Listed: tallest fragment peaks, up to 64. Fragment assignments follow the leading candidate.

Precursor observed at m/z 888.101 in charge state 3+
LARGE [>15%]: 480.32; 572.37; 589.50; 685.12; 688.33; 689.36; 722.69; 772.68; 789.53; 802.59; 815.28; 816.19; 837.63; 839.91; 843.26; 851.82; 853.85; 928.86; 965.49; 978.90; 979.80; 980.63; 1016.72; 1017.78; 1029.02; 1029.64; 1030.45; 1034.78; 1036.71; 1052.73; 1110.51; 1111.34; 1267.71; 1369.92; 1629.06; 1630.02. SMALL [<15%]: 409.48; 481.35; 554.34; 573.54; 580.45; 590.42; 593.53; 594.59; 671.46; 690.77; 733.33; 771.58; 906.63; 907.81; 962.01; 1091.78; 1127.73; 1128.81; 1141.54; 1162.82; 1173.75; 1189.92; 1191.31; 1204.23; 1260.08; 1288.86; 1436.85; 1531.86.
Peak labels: 480.32 [y4] | 593.53 [y5] | 722.69 [y6] | 837.63 [y7] | 965.49 [y8] | 1052.73 [y9] | 1267.71 [y11] | 685.12 [y12++] | 1531.86 [y13] | 1629.06 [y14] | 815.28 [y14++] | 928.86 [y16++] | 978.90 [y17++] | 1110.51 [y19++] | 906.63 [b7] | 1034.78 [b8] | 1162.82 [y10-H2O] | 589.50 [b4-H2O] | 789.53 [b6-H2O] | 1016.72 [b8-H2O] | 481.35 [y4 isotope] | 907.81 [b7 isotope] | 1017.78 [b8-H2O isotope] | 1630.02 [y14 isotope]
Best match: (cam)-EEKYVTVQPYTSQSKDEIGFEK, 20%; else EE(cam)KYVTVQPYTSQSKDEIGFEK, 20%; else E(cam)EKYVTVQPYTSQSKDEIGFEK, 20%; else EEK(cam)YVTVQPYTSQSKDEIGFEK, 15%
The doubt is over which residue is modified.

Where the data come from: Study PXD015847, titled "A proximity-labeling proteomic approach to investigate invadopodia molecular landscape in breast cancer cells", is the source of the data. Derived from Homo sapiens. BioID proximity biotinylation was used to map the in-cell neighbours of the invadopodia protein Tks5 in MDA-MB-231 breast cancer cells seeded on gelatin. Biotinylated proteins captured from cells expressing full-length Tks5-BirA*, PX-domain-deleted Tks5-BirA* (short form, not localized to invadopodia) or BirA* alone were compared by label-free quantification, with biological duplicates each injected three times. The sample: strain: MDA-MB-231; material: cells; extract: avidin pulldown of biotinylated proteins. Proteins were digested with trypsin. The measurements were made on LTQ Orbitrap Velos. Fragment m/z values are accurate only to about 0.5.